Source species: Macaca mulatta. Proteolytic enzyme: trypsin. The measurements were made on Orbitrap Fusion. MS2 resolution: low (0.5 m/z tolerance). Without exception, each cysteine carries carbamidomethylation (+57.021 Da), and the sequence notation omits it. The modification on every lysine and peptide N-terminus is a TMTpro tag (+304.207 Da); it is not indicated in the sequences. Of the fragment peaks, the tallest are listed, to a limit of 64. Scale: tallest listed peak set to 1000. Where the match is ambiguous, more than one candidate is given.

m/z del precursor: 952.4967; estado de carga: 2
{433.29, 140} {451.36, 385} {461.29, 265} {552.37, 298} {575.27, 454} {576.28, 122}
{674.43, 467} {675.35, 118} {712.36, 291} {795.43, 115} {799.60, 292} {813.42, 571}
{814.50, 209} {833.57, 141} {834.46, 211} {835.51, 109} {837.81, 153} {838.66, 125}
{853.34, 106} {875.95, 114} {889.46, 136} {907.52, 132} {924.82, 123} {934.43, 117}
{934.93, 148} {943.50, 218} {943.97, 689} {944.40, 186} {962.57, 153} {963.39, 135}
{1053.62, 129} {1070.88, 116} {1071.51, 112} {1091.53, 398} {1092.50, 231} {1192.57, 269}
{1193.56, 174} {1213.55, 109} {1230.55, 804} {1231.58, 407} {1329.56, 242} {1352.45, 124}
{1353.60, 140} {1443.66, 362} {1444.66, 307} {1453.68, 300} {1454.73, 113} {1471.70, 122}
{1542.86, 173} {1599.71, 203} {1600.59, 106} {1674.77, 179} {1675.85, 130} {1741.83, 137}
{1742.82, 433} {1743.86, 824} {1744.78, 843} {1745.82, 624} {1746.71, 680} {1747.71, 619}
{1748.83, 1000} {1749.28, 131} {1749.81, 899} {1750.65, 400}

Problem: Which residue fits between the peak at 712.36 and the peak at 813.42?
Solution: Between the peaks lies a gap of 101.06, matching threonine (T), for which the residue mass is 101.05.

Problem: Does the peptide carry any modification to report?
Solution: The answer is no.

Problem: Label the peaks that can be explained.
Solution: 451.36 -> y1, 552.37 -> y2, 712.36 -> y3, 813.42 -> y4, 1230.55 -> y7, 1329.56 -> y8, 1443.66 -> y9, 1542.86 -> y10, 461.29 -> b2, 575.27 -> b3, 674.43 -> b4, 834.46 -> b5, 962.57 -> b6, 1091.53 -> b7, 1192.57 -> b8, 1453.68 -> b10, 795.43 -> y4-H2O, 1213.55 -> y7-NH3, 433.29 -> a2 or y1-H2O, 943.50 -> parent-H2O++, 576.28 -> b3 isotope, 675.35 -> b4 isotope, 814.50 -> y4 isotope, 835.51 -> b5 isotope, 1092.50 -> b7 isotope, 1193.56 -> b8 isotope, 1231.58 -> y7 isotope, 1444.66 -> y9 isotope, 1454.73 -> b10 isotope

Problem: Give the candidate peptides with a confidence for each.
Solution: GVNVCQETCTK
Estimated probability: 99%